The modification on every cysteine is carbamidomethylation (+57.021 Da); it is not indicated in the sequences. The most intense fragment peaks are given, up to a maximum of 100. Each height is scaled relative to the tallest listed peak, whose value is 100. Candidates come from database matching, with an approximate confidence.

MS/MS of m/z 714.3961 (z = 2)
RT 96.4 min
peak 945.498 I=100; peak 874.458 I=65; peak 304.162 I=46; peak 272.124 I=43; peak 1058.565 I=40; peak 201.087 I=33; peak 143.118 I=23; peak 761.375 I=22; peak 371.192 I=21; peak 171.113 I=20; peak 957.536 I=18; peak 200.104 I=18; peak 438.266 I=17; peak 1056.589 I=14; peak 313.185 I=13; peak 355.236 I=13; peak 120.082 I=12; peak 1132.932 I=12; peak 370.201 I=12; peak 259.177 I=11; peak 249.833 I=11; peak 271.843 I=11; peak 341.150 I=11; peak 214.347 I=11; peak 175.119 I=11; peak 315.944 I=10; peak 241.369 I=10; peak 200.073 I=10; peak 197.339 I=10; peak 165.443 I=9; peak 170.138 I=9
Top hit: GLAQLALQTLDER
Match probability: 0.99
Not ruled out: none found
Molecular formula: C61H106N18O21; Monoisotopic mass: 1426.7780 Da; Precursor error: -0.2 ppm; Intensity explained: 55%; Bonds covered: 7 of 12; Protein: Uncharacterized N-acetyltransferase YdgE (ydgE, P96703); Protein's organism: Bacillus subtilis; Observed mass: 1426.778 Da; Order not fixed by the main ion series: G1-L2, A3-Q4, Q8-D11
Marked peaks:
y8: 945.498
y7: 874.458
y2: 304.162
y9: 1058.565
a2: 143.118
y6: 761.375
b2: 171.113
AQ internal: 200.104
LAQ internal: 313.185
b4: 370.201
y1: 175.119

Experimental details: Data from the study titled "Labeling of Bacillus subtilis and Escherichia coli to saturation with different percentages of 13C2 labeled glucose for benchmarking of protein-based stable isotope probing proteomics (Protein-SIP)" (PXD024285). The study's record names Escherichia coli and Bacillus subtilis subsp. subtilis 6051-HGW. Cell pellets lysed in SDS/DTT buffer at 95 °C, FASP tryptic digestion; 400-800 ng peptides on C18 precolumn and 50 cm PepMap C18 column, 140 min gradient, Q Exactive Plus, MS1 resolution 70,000, data-dependent MS/MS. The sample: strain: ATCC 6051; material: cells; medium: Bacillus minimal medium with glucose; treatment: glucose-2-13C labeling; dose: 0% 13C2 glucose (natural abundance). The enzyme used for digestion was trypsin. Mass spectrometer: Q Exactive Plus. Fragmentation method: HCD.